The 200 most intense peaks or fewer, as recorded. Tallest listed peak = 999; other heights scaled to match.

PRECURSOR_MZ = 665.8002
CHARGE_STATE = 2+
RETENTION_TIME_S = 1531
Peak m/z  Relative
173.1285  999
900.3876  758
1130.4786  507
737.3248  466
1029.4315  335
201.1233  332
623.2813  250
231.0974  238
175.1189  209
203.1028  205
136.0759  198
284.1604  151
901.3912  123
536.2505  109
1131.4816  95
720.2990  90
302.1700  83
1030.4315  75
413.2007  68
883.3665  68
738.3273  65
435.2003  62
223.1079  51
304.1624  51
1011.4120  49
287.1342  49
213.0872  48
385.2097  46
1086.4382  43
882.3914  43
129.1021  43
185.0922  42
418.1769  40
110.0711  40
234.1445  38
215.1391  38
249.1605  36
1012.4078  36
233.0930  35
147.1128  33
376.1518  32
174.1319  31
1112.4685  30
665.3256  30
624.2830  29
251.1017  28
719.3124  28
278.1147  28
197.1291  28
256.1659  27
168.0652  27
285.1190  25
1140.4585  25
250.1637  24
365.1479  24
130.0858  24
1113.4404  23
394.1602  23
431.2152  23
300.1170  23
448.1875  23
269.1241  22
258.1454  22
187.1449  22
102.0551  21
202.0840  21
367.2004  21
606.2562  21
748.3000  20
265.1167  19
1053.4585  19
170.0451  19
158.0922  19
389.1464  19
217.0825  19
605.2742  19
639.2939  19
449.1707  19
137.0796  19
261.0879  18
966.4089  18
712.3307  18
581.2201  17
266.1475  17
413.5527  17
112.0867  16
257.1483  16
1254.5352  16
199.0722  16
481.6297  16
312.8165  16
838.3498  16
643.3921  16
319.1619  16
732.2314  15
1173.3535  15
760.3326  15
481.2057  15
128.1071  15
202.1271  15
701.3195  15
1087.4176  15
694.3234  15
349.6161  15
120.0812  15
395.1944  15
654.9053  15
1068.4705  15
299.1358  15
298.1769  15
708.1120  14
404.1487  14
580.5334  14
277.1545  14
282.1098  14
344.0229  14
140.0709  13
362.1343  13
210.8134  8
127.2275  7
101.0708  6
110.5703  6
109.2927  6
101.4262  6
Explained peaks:
m/z 173.1285: a2
m/z 900.3876: y7
m/z 1130.4786: y9
m/z 737.3248: y6
m/z 1029.4315: y8
m/z 201.1233: b2
m/z 623.2813: y5
m/z 231.0974: internal-TE
m/z 175.1189: y1
m/z 203.1028: internal-TE-CO
m/z 136.0759: Imm-Y
m/z 284.1604: b3-H2O
m/z 901.3912: y7 M+1
m/z 536.2505: y4
m/z 1131.4816: y9 M+1
m/z 720.2990: y6-NH3
m/z 302.1700: b3
m/z 1030.4315: y8 M+1
m/z 413.2007: b4-H2O
m/z 883.3665: y7-NH3
m/z 738.3273: y6 M+1
m/z 435.2003: y3
m/z 304.1624: y2
m/z 1011.4120: y8-H2O
m/z 287.1342: y2-NH3
m/z 213.0872: internal-TE-H2O
m/z 418.1769: y3-NH3
m/z 215.1391: internal-LT
m/z 1012.4078: y8-H2O M+1
m/z 376.1518: internal-TEY-H2O
m/z 174.1319: a2 M+1
m/z 1112.4685: y9-H2O
m/z 624.2830: y5 M+1
m/z 719.3124: y6-H2O
m/z 278.1147: internal-YN
m/z 197.1291: internal-LT-H2O
m/z 365.1479: internal-YNS
m/z 394.1602: internal-TEY
m/z 431.2152: b4
m/z 187.1449: internal-LT-CO
m/z 102.0551: Imm-E
m/z 202.0840: internal-NS
m/z 606.2562: y5-NH3
m/z 158.0922: y1-NH3
m/z 605.2742: y5-H2O
m/z 449.1707: internal-STME
m/z 137.0796: Imm-Y M+1
m/z 261.0879: internal-ME
m/z 112.0867: Imm-R-NH3
m/z 202.1271: b2 M+1
Best match: SLTEYNSTMER
Conf.: almost certain
Chemical formula: C54H87N15O22S
Calculated monoisotopic mass: 1329.5871 Da
Mass error: -0.9 ppm
Explained intensity: 81%
Backbone bonds with an ion: 9 of 10

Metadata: Recorded for this sample: run type: standard. Precursor fragmentation: HCD. The peptides are synthetic standards.